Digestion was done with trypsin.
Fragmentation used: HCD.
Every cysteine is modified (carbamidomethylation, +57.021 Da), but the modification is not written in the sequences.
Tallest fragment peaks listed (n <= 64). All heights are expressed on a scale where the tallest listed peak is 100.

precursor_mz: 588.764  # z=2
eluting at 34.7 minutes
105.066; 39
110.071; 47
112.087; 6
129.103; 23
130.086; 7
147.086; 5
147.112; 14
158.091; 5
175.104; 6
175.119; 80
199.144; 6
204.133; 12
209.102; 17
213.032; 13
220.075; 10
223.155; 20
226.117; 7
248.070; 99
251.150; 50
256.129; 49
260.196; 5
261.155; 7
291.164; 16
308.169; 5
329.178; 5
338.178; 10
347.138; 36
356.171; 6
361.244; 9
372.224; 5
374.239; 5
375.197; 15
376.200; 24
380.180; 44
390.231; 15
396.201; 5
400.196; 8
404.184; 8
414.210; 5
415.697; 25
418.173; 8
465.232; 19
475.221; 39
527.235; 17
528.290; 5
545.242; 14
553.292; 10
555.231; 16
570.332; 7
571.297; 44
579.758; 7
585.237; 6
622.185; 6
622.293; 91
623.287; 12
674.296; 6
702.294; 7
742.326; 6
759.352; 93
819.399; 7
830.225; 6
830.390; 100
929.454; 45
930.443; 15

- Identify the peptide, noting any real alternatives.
  SCVAHFANDR 0.99

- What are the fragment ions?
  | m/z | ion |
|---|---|
| 175.119 | y1+ |
| 404.184 | y3+ |
| 475.221 | y4+ |
| 622.293 | y5+ |
| 759.352 | y6+ |
| 380.180 | y6++ |
| 830.390 | y7+ |
| 415.697 | y7++ |
| 929.454 | y8+ |
| 465.232 | y8++ |
| 545.242 | y9++ |
| 248.070 | b2+ |
| 347.138 | b3+ |
| 418.173 | b4+ |
| 555.231 | b5+ |
| 702.294 | b6+ |
| 158.091 | y1-NH3+ |
| 742.326 | y6-NH3+ |
| 220.075 | a2+ |
| 527.235 | a5+ |
| 579.758 | parent-H2O++ |
| 209.102 | internal AH |
| 308.169 | internal VAH |
| 356.171 | internal AHF |
| 110.071 | immonium H |
| 112.087 | immonium R-NH3 |

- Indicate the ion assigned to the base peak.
  The peak at m/z 830.390 comes from y7+, that is, the last 7 residues (AHFANDR), charge 1+.